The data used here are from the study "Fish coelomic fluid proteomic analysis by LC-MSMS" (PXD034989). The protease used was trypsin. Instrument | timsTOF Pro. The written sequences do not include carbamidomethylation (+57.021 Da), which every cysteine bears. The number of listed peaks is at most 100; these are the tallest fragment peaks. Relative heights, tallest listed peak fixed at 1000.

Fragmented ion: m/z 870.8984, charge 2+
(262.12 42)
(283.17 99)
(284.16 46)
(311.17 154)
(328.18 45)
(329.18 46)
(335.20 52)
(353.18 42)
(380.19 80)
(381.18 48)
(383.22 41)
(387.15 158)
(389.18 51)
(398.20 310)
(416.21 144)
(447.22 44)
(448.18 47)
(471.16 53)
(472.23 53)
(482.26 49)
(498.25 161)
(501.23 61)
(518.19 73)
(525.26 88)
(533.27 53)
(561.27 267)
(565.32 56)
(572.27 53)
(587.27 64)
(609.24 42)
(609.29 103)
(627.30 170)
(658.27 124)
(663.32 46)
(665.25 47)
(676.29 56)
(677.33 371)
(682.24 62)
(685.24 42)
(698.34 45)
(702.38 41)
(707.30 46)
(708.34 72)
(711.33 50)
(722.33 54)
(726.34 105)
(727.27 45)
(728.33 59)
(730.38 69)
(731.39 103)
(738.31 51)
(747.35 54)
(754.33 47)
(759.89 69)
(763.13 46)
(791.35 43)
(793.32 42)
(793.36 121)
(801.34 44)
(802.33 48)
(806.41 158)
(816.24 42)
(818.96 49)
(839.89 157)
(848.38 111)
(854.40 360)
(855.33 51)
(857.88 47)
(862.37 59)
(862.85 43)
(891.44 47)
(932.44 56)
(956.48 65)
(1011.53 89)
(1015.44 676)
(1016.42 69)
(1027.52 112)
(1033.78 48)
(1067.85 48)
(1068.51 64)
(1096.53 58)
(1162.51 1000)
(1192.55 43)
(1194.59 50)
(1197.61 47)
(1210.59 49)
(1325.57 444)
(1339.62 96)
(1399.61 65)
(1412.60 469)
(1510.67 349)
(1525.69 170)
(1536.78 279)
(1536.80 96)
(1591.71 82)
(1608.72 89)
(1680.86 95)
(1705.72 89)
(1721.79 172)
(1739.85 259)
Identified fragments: 335.20 (y3 +STK) | 498.25 (y4 +Y) | 627.30 (y5 +E) | 1015.44 (y8 +CVE) | 1162.51 (y9 +F) | 1325.57 (y10 +Y) | 1412.60 (y11 +S) | 1525.69 (y12 +L) | 329.18 (b3 +NTL) | 416.21 (b4 +S) | 726.34 (b6 +YF) | 609.29 (y5-H2O) | 754.33 (y12-H2O++) | 1608.72 (y13-H2O) | 311.17 (b3-H2O) | 398.20 (b4-H2O) | 561.27 (b5-H2O) | 862.37 (precursor-NH3++) | 518.19 (int(CVEE))
Proposed peptide: NTLSYFCVEEYSTK (prob. 99%)
Formula: C77H113N17O27S
Calculated mass: 1739.7713 Da
Cleavages seen: 8 of 13
From protein: Extracellular matrix protein 1 (ecm1a, A0A9Q9V867)
Precursor neutral mass: 1739.782 Da
Order not shown by the fragments: N1-T2, C7-E9, S12-K14